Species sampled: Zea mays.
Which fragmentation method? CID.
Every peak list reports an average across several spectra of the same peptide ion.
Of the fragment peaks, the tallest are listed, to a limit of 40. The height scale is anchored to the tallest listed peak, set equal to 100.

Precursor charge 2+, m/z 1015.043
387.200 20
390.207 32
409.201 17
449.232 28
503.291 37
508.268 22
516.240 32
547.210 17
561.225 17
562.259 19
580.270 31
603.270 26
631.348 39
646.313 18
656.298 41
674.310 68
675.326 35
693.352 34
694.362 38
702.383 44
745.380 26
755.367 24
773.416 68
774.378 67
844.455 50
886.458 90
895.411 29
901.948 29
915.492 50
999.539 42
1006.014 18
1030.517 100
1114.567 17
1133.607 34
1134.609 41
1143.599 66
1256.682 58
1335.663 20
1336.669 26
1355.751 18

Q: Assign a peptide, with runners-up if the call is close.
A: LLC[Carbamidomethyl]ESAVLLDAAAAQLWGK (prob. 0.99)

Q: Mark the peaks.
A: 390.207 [y3], 503.291 [y4], 631.348 [y5], 702.383 [y6], 773.416 [y7], 844.455 [y8], 915.492 [y9], 1030.517 [y10], 1143.599 [y11], 1355.751 [y13], 901.948 [y17^2], 387.200 [b3], 516.240 [b4], 603.270 [b5], 674.310 [b6], 886.458 [b8], 999.539 [b9], 1114.567 [b10], 656.298 [b6-H2O], 755.367 [b7-H2O], 646.313 [a6], 1006.014 [prec-H2O^2]

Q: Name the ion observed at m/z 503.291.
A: m/z 503.291 represents y4, namely the last 4 residues (LWGK), charge 1+.

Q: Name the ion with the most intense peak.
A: The ion observed at m/z 1030.517 is y10. It represents the last 10 residues (DAAAAQLWGK), charge 1+.

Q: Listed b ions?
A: b3, b4, b5, b6, b8, b9 and b10.